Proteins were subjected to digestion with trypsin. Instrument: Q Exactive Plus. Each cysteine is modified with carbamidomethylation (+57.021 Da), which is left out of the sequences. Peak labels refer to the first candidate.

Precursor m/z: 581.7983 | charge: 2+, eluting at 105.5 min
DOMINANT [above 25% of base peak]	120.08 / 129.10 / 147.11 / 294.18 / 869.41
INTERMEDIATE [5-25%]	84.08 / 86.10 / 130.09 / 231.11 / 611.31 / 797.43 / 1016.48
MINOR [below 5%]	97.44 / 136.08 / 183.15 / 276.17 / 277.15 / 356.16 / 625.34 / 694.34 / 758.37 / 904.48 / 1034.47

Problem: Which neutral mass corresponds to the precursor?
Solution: The m/z less the proton mass (1.00728), all multiplied by 2, is 1161.582 Da.

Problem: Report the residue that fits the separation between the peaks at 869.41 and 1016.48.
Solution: A gap of 147.07 fits phenylalanine (F), residue mass 147.07.

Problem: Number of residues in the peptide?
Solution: It contains 9 residues.

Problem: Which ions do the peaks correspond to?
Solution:
- y1 +K, 147.11
- y2 +F, 294.18
- y5 +RED, 694.34
- y7 +PI, 904.48
- b3 +(pyro)-QFP, 356.16
- b5 +IR, 625.34
- b7 +ED, 869.41
- b8 +F, 1016.48
- y1-H2O, 129.10
- y1-NH3, 130.09
- y2-H2O, 276.17
- y2-NH3, 277.15
- a2, 231.11
- int. PIRED, 611.31
- imm. K-NH3, 84.08
- imm. L/I, 86.10
- imm. F, 120.08

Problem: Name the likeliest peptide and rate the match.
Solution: (pyro)-QFPIREDFK
Conf.: 99%

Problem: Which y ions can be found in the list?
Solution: y1, y2, y5 and y7.

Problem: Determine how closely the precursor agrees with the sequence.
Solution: The deviation from the calculated m/z of 581.7982 is +0.2 ppm.